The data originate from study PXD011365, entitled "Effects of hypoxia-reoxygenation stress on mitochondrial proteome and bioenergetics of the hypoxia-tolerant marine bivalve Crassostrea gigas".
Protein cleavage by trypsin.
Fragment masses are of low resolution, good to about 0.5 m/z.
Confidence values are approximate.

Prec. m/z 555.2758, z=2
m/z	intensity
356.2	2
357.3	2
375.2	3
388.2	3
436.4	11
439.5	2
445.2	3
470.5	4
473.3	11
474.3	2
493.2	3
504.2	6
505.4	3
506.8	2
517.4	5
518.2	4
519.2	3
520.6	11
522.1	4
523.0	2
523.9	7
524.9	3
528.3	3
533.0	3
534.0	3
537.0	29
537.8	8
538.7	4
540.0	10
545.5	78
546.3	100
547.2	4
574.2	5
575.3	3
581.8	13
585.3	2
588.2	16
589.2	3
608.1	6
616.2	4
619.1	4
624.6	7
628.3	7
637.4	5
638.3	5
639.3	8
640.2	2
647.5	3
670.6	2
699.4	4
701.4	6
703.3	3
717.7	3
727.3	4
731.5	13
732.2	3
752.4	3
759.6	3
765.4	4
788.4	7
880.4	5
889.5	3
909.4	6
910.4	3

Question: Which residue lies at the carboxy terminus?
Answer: K, that is, lysine.

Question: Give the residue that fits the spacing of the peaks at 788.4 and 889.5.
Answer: Observed difference: 101.1. Matching residue: threonine (T). Residue mass: 101.0.

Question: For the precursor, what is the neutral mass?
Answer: Using (m/z − 1.00728) × 2, the mass is 1108.537 Da.

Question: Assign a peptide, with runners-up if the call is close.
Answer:
#1 YGTSIDPQTK [0.99]

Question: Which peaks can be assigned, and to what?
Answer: 473.3: y(4)+; 588.2: y(5)+; 701.4: y(6)+; 788.4: y(7)+; 889.5: y(8)+; 637.4: b(6)+; 436.4: y(8)-H2O++; 504.2: b(5)-H2O+; 546.3: parent-H2O++; 474.3: y(4)+ iso1; 589.2: y(5)+ iso1

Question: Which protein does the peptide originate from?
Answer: Ankyrin-2 (CGI_10019530, K1Q086), residues 718 to 727.

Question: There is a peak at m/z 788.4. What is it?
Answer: m/z 788.4 corresponds to y(7)+, i.e. the last 7 residues (SIDPQTK), charge 1+.